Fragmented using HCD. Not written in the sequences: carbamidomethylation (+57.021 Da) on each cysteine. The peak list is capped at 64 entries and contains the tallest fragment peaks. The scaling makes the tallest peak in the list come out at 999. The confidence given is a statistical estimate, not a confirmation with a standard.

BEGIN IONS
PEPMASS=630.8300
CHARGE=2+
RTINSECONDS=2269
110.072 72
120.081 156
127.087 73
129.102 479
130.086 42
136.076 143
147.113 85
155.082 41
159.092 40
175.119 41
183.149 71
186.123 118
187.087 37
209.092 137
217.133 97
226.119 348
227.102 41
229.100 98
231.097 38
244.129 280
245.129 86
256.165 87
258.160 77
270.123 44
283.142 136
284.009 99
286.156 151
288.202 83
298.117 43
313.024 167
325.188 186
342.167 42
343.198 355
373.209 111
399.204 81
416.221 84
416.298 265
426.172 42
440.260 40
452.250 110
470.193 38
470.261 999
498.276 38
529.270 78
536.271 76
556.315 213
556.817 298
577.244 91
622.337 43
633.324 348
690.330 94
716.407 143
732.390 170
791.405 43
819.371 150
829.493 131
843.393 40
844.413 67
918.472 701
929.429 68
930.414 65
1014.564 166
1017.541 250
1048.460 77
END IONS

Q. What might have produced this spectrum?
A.
* DKVWVYPPEK: strong, 90%

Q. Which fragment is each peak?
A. 147.11: y1+, 373.21: y3+, 470.26: y4+, 633.32: y5+, 732.39: y6+, 918.47: y7+, 1017.54: y8+, 244.13: b2+, 343.20: b3+, 791.41: b6+, 129.10: y1-H2O+, 130.09: y1-NH3+, 452.25: y4-H2O+, 226.12: b2-H2O+, 227.10: b2-NH3+, 325.19: b3-H2O+, 258.16: internal VW-CO, 286.16: internal VW, 136.08: Imm-Y, 159.09: Imm-W

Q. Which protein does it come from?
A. Hemopexin (HPX, P02790), residues 114 to 123.